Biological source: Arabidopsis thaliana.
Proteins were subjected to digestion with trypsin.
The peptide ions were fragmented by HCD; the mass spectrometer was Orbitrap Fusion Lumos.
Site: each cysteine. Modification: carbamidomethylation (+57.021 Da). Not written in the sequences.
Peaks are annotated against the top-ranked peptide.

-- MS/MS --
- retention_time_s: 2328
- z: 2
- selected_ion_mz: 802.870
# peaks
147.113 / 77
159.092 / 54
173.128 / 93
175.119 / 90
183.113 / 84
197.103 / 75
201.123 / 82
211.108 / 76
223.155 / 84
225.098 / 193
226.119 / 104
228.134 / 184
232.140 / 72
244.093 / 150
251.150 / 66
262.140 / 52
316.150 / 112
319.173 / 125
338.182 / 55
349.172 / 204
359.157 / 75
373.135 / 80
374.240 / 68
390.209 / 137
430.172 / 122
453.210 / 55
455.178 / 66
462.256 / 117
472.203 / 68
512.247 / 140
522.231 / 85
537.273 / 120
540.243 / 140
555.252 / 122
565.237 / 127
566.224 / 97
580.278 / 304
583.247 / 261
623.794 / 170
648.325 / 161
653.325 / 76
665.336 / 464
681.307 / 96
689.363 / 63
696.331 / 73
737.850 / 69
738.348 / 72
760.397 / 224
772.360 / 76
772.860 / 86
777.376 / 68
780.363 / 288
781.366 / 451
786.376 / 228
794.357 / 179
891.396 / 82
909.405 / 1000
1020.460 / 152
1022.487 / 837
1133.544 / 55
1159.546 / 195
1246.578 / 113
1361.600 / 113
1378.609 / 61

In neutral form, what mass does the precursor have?
Computed: 1603.725 Da. Method: (m/z − 1.00728) × 2.

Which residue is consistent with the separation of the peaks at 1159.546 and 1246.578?
Peak-to-peak difference 87.032; matches serine (S), residue mass 87.032.

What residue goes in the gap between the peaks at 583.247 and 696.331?
The gap amounts to 113.084; the matching residue is leucine or isoleucine (L/I) at residue mass 113.084.

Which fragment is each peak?
175.119 → y(1)
232.140 → y(2)
319.173 → y(3)
390.209 → y(4)
537.273 → y(5)
665.336 → y(6)
780.363 → y(7)
909.405 → y(8)
1022.487 → y(9)
1159.546 → y(10)
580.278 → y(10)++
1246.578 → y(11)
623.794 → y(11)++
1361.600 → y(12)
681.307 → y(12)++
737.850 → y(13)++
359.157 → b(3)
583.247 → b(5)
696.331 → b(6)
891.396 → y(8)-H2O
226.119 → b(2)-H2O
565.237 → b(5)-H2O
555.252 → a(5)
794.357 → precursor-NH3++
197.103 → SH-CO internal
223.155 → HI-CO internal
225.098 → SH internal
244.093 → DQ internal
251.150 → HI internal
316.150 → LDS internal
338.182 → SHI internal
373.135 → EDQ internal
453.210 → LDSH internal
738.348 → y(13)++ isotope

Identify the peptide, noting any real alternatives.
[Carbamyl]-SLDSHIEDQFASGR, 90%